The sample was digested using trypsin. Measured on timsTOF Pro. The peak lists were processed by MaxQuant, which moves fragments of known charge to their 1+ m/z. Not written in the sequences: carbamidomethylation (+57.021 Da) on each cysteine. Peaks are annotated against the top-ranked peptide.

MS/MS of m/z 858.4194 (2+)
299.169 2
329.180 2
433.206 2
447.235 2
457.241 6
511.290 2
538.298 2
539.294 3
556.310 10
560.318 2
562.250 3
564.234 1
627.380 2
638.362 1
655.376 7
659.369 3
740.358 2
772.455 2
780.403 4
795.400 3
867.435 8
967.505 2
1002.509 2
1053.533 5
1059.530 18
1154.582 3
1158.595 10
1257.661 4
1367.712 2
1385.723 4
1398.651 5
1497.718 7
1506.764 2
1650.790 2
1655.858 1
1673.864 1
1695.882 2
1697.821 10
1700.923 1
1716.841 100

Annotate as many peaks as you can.
447.235: y3 +YHK; 560.318: y4 +I; 780.403: y6 +GY; 867.435: y7 +S; 1053.533: y9 +SV; 1154.582: y10 +T; 1398.651: y12 +DE; 1497.718: y13 +V; 433.206: b4; 562.250: b5 +E; 740.358: y13-H2O²⁺

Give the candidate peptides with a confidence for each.
FAVDETSVSGYIYHK - near certain

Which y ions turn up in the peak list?
y3, y4, y6, y7, y9, y10, y12 and y13.

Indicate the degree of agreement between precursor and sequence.
Computed m/z 858.4174, giving +2.3 ppm error.

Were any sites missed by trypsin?
There are none.